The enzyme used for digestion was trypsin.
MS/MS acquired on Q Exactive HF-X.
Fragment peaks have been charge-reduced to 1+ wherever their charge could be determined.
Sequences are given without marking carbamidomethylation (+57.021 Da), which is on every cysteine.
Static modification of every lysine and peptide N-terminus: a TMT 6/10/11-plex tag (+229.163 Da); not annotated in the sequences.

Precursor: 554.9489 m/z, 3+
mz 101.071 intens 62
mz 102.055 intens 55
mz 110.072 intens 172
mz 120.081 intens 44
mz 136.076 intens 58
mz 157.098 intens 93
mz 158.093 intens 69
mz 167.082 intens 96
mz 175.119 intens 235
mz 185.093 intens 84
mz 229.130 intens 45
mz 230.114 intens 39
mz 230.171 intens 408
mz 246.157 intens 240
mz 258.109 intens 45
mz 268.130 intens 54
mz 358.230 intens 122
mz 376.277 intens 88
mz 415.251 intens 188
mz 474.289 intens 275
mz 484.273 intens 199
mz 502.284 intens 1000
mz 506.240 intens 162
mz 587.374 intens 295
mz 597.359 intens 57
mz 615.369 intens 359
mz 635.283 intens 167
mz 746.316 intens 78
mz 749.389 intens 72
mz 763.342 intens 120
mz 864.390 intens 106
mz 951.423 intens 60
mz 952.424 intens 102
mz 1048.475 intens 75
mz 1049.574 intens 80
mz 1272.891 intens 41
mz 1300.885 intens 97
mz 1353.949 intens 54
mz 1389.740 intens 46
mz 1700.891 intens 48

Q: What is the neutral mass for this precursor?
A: The m/z less the proton mass (1.00728), all multiplied by 3, is 1661.825 Da.

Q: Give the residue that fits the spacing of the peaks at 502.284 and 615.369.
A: A gap of 113.085 fits leucine or isoleucine (L/I), residue mass 113.084.

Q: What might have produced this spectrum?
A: QGSIPSTQEMEAR
Posterior probability: 0.99
Other candidates: n/a

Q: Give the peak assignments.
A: 101.071 [imm. Q], 102.055 [imm. E], 157.098 [int PS-CO], 158.093 [y1-NH3], 167.082 [int PS-H2O], 175.119 [y1], 185.093 [int PS], 229.130 [y2-NH3], 230.114 [int TQ], 230.171 [cleaved tag], 246.157 [y2], 258.109 [int QE], 358.230 [b1], 415.251 [b2], 474.289 [a3], 484.273 [b3-H2O], 502.284 [b3], 506.240 [y4], 587.374 [a4], 597.359 [b4-H2O], 615.369 [b4], 635.283 [y5], 746.316 [y6-NH3], 763.342 [y6], 864.390 [y7], 951.423 [y8], 1048.475 [y9]